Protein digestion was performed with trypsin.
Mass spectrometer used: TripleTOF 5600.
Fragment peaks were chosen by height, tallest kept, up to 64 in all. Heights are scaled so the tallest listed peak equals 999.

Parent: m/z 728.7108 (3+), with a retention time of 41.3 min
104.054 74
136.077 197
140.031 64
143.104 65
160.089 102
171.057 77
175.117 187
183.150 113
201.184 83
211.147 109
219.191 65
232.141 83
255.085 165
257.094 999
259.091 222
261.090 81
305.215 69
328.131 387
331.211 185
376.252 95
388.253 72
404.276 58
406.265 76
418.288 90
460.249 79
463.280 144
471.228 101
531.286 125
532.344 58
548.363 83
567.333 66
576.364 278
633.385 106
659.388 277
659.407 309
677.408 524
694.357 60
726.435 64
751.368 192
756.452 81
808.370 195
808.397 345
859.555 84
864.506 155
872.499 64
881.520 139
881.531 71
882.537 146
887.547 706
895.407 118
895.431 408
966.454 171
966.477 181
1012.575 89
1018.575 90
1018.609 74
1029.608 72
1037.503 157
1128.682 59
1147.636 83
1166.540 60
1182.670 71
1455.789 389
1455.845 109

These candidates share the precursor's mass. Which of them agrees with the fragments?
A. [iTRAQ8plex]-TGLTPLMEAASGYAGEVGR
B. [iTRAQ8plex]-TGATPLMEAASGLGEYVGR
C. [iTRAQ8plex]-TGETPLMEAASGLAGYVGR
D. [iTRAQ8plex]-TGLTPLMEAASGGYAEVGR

Choose D, [iTRAQ8plex]-TGLTPLMEAASGGYAEVGR. The counts of b and y ions that match are 17 for A, 5 for B, 5 for C and 19 for D.

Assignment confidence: almost certain, 99%
Ions assigned: 104.054: Imm-M, 136.077: Imm-Y, 175.117: y_1, 232.141: y_2, 261.090: internal ME, 331.211: y_3, 406.265: b_1, 460.249: y_4, 463.280: b_2, 471.228: internal PLME, 531.286: y_5, 548.363: a_3, 576.364: b_3, 659.407: b_4-H2O, 677.408: b_4, 694.357: y_6, 751.368: y_7, 756.452: b_5-H2O, 808.397: y_8, 859.555: a_6, 887.547: b_6, 895.431: y_9, 966.454: y_10, 1018.575: b_7, 1037.503: y_11, 1147.636: b_8, 1166.540: y_12